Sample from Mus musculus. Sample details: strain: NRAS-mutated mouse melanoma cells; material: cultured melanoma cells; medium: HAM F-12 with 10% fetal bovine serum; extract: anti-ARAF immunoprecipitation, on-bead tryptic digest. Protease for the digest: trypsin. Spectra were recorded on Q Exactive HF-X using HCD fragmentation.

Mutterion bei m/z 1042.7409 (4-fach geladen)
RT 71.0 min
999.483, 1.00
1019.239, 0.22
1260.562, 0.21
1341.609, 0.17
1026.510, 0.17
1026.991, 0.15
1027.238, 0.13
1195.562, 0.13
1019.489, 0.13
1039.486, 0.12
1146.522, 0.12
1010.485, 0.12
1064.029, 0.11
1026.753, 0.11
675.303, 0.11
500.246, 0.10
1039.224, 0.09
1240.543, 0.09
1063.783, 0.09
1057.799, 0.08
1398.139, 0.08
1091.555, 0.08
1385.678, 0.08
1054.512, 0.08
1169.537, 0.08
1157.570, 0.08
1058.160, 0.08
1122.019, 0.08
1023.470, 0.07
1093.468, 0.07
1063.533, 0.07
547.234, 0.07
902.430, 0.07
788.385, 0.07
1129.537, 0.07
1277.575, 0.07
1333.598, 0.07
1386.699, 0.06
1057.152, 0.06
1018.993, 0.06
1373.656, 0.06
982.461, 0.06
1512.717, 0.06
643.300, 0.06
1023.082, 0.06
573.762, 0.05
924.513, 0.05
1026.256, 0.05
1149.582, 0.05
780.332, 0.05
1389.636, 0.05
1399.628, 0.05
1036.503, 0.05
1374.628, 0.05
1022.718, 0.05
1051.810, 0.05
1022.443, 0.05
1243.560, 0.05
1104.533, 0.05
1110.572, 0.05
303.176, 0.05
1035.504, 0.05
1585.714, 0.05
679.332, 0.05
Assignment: LNESQAPKADN[Deamidated]NFNKEQQNAFYEILNM[Oxidation]PNLNEEQR, 0.60; else LNESQAPKADNNFN[Deamidated]KEQQNAFYEILNM[Oxidation]PNLNEEQR, 0.10; else LNESQAPKADNN[Deamidated]FNKEQQNAFYEILNM[Oxidation]PNLNEEQR, 0.10; else LNESQAPKADNNFNKEQQN[Deamidated]AFYEILNM[Oxidation]PNLNEEQR, 0.05
The doubt is over which residue is modified.
Organism: Staphylococcus aureus
Interpreted peaks under the best match: 303.18 y2, 675.30 y5, 788.39 y6, 902.43 y7, 999.48 y8, 500.25 y8^2, 1146.52 y9, 573.76 y9^2, 1260.56 y10, 1373.66 y11, 643.30 b6, 1054.51 b10, 1169.54 b11, 1122.02 b20^2, 1195.56 b21^2, 1341.61 b23^2, 1398.14 b24^2, 1057.15 b27^3, 982.46 y8-17, 1036.50 b10-18, 1389.64 b24-17^2